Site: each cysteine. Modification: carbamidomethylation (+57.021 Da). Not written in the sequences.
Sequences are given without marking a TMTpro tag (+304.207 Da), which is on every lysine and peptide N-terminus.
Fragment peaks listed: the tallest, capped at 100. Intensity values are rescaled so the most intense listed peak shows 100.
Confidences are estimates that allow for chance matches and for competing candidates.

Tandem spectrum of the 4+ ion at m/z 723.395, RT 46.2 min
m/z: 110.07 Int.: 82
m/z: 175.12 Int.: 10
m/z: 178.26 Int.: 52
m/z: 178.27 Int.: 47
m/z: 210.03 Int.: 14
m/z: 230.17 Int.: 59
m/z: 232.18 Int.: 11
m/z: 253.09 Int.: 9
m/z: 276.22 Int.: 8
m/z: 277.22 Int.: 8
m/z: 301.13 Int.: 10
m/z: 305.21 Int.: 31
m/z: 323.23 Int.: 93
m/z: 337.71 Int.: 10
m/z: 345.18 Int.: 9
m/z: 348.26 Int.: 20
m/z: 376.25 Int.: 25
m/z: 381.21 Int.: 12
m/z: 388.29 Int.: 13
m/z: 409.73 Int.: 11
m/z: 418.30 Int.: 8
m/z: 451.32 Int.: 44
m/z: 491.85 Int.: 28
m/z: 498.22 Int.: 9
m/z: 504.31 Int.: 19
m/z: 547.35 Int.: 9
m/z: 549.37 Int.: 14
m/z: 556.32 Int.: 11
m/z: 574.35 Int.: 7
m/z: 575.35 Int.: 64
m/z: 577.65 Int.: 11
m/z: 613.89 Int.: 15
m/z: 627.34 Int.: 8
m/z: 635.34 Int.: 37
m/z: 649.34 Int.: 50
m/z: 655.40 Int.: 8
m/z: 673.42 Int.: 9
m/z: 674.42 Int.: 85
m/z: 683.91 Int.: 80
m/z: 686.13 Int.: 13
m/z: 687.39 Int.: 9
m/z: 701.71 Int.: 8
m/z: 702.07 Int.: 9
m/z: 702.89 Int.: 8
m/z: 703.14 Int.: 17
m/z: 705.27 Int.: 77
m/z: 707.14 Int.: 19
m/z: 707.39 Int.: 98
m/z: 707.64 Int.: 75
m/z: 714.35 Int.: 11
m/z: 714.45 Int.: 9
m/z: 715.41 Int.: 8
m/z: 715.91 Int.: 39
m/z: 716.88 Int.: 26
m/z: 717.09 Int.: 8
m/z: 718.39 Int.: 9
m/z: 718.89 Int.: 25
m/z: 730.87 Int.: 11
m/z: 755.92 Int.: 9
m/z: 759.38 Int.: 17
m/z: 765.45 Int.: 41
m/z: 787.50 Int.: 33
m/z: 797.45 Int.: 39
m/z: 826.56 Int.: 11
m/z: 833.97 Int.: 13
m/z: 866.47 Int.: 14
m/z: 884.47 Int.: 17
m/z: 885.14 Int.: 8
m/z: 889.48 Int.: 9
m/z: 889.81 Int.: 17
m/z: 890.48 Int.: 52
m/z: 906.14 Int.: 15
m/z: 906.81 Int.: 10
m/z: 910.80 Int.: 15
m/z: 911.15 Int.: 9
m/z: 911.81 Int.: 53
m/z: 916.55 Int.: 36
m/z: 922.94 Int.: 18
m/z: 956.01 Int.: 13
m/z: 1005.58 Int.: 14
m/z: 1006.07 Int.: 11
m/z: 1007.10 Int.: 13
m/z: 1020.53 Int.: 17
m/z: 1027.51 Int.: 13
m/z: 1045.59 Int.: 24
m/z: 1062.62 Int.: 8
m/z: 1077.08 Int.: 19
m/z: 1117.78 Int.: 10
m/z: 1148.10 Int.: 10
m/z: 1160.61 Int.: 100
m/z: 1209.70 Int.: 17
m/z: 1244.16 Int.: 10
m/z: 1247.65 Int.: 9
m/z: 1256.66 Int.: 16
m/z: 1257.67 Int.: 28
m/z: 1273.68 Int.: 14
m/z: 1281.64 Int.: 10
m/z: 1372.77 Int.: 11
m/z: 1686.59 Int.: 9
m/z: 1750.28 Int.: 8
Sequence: AQAVLEEDHYGM(ox)EDVKK
Confidence: confident
PTMs: oxidation on M12; Elemental formula: C108[13C]21H207N25[15N]6O40S; Calculated monoisotopic mass: 2889.5364 Da; Matched intensity: 47%; Protein's organism: Mus musculus; Observed mass: 2889.551 Da; Stretches of unproven order: V15-K16
Explained peaks: 110.07 -> immonium H | 305.21 -> intact tag | 348.26 -> a1+ | 376.25 -> b1+ | 451.32 -> y1+ | 491.85 -> y3++ | 504.31 -> b2+ | 547.35 -> a3+ | 549.37 -> y4++ | 575.35 -> b3+ | 577.65 -> y9+++ | 613.89 -> y5++ | 649.34 -> b9++ | 674.42 -> b4+ | 683.91 -> y7-CH4SO++ | 707.39 -> prec-CH4SO++++ | 707.64 -> prec-CH4SO++++ iso1 | 715.91 -> y7++ | 718.89 -> prec-H2O++++ | 730.87 -> b10++ | 759.38 -> b11++ | 765.45 -> y8-CH4SO++ | 787.50 -> b5+ | 797.45 -> y8++ | 916.55 -> b6+ | 1045.59 -> b7+ | 1160.61 -> b8+

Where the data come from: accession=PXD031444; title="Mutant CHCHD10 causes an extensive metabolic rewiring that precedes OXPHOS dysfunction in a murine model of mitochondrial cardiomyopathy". In terms of species, the sample is from Mus musculus. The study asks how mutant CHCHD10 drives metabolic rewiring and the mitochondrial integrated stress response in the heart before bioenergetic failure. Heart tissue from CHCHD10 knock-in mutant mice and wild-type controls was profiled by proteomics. The sample: material: heart. Proteins were proteolysed with trypsin. Fragmentation by HCD; spectra measured on Orbitrap Fusion Lumos.